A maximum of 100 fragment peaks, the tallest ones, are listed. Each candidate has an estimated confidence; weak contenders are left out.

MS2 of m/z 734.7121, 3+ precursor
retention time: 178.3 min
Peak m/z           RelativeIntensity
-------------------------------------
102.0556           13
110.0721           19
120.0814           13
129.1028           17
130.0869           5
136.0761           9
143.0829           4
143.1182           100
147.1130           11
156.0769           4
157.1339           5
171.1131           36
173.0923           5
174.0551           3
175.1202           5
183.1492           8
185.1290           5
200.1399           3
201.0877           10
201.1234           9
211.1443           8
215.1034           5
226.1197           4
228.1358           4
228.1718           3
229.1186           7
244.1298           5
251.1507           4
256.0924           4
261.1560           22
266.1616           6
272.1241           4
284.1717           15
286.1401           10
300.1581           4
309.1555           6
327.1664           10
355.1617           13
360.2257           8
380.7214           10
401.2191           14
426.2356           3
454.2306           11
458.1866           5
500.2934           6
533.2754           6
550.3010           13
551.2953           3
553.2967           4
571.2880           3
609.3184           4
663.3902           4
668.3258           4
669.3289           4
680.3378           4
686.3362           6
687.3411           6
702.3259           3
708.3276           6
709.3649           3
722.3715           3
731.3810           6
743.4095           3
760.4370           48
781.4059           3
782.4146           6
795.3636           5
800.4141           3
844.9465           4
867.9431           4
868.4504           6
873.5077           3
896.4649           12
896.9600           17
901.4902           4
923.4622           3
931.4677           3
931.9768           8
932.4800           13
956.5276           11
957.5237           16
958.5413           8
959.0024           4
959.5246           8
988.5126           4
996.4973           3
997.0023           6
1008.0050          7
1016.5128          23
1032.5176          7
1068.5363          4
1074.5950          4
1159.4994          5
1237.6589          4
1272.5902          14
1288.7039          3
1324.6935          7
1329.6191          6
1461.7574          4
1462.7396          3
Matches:
1. AVDDLNLHSYSNLPIW(+3.99)VNK: very likely, 90%
Mods: oxidation to kynurenine on W16
Molecular formula: C99H152N26O31
Calculated monoisotopic mass: 2201.1117 Da
Error: +1.3 ppm
Share of listed intensity explained: 55%
Bonds covered: 15 of 18
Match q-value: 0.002
Source protein: Cytoplasmic dynein 1 heavy chain 1 (DYNC1H1, Q14204)
Residues: 884-902
Species: Homo sapiens
Precursor neutral mass: 2201.114 Da
Order not shown by the fragments: A1-V2, N6-L7, S11-N12
Peaks accounted for: 110.07 (immonium H) | 129.10 (y1-H2O) | 130.09 (y1-NH3) | 136.08 (immonium Y) | 143.12 (a2) | 147.11 (y1) | 171.11 (b2) | 183.15 (internal LP-CO) | 200.14 (internal LN-CO) | 201.12 (internal DL-CO) | 211.14 (internal LP) | 215.10 (internal VD) | 228.14 (internal LN) | 229.12 (internal DL) | 244.13 (y2-NH3) | 251.15 (internal LH) | 261.16 (y2) | 286.14 (b3) | 360.23 (y3) | 380.72 (y6²⁺) | 401.22 (internal PIW(+3.99)) | 458.19 (internal DDLN) | 533.28 (y4-NH3) | 550.30 (y4) | 663.39 (y5) | 722.37 (y12-H2O²⁺) | 731.38 (y12²⁺) | 743.41 (y6-NH3) | 760.44 (y6) | 844.95 (y14²⁺) | 901.49 (y15²⁺) | 959.00 (y16²⁺) | 1008.01 (y17-NH3²⁺) | 1016.51 (y17²⁺) | 1074.60 (y9) | 1237.66 (y10) | 1324.69 (y11) | 1329.62 (b12) | 1461.76 (y12)

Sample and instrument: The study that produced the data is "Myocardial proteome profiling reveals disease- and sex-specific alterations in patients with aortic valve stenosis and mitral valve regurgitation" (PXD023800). The sample originates from Homo sapiens. Experimental condition: run type: pooled QC; method: Q Exactive HF-X, label-free data-dependent acquisition, unfractionated. Proteins were digested with trypsin. How were the ions fragmented? By HCD.